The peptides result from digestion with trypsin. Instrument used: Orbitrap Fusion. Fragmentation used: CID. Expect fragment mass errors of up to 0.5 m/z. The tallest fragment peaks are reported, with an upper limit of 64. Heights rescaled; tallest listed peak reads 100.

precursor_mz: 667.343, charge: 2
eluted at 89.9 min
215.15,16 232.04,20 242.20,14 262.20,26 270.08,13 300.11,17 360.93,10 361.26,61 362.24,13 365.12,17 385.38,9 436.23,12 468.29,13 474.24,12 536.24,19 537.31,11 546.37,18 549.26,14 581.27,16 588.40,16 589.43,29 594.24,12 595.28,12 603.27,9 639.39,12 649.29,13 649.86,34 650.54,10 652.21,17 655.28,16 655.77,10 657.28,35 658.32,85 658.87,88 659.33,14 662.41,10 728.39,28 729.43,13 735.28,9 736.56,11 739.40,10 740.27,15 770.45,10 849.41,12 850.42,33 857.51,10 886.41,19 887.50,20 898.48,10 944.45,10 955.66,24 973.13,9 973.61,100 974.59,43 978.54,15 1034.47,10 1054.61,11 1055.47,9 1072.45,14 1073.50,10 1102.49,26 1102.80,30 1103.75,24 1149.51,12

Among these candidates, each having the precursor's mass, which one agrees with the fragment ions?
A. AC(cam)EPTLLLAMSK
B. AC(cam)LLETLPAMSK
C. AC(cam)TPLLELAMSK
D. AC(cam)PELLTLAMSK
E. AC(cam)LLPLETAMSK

Which one? A, AC(cam)EPTLLLAMSK. A count of matched b and y ions gives 9 for A, 5 for B, 6 for C, 7 for D and 6 for E.

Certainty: 0.99
Ions assigned: 232.04 is b2+, 361.26 is b3+, 362.24 is b3+ isotope, 365.12 is y3+, 436.23 is y4+, 549.26 is y5+, 658.32 is precursor-H2O++, 662.41 is y6+, 898.48 is b8+, 973.61 is y9+, 974.59 is y9+ isotope, 1102.80 is y10+, 1103.75 is y10+ isotope